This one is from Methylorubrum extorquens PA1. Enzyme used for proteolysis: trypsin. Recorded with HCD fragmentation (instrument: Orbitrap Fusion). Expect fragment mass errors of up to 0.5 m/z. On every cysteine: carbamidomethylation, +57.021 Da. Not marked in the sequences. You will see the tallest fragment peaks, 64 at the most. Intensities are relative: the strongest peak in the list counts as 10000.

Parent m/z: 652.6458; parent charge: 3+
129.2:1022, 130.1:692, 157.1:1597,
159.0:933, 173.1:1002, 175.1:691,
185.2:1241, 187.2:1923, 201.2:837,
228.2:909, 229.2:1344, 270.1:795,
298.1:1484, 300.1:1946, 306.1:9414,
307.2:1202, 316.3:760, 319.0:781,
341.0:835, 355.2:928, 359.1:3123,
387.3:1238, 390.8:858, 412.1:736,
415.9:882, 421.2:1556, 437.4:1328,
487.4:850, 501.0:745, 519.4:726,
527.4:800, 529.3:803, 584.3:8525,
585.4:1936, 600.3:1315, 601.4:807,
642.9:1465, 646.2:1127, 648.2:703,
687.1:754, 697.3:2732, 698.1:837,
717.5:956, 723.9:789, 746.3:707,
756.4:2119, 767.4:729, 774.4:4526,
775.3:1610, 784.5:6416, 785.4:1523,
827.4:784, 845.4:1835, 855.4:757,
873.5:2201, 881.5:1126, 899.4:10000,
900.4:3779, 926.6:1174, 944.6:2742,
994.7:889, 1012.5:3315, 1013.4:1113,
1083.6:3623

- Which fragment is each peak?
  y1 at 175.1 | y2 at 306.1 | y3 at 421.2 | y4 at 584.3 | y5 at 697.3 | y6 at 784.5 | y7 at 899.4 | y8 at 1012.5 | y9 at 1083.6 | b2 at 187.2 | b4 at 359.1 | b7 at 646.2 | b8 at 717.5 | b9 at 774.4 | b10 at 873.5 | b10²⁺ at 437.4 | b11 at 944.6 | b12²⁺ at 529.3 | b15²⁺ at 687.1 | y1-H2O at 157.1 | y6-NH3 at 767.4 | y7-H2O at 881.5 | b9-H2O at 756.4 | b10-H2O at 855.4 | a2 at 159.0 | y4 iso1 at 585.4 | b9 iso1 at 775.3 | y6 iso1 at 785.4 | y7 iso1 at 900.4 | y8 iso1 at 1013.4

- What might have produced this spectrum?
  - VSGDVGMAGVAIDSIYDMR [99%]

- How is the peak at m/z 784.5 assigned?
  The annotation at m/z 784.5 is y6, which stands for the last 6 residues (SIYDMR), charge 1+.

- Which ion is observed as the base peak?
  The peak at m/z 899.4 belongs to y7, i.e. the last 7 residues (DSIYDMR), charge 1+.

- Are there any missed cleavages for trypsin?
  No missed cleavages.

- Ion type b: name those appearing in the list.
  b2, b4, b7, b8, b9, b10, b11, b12 and b15.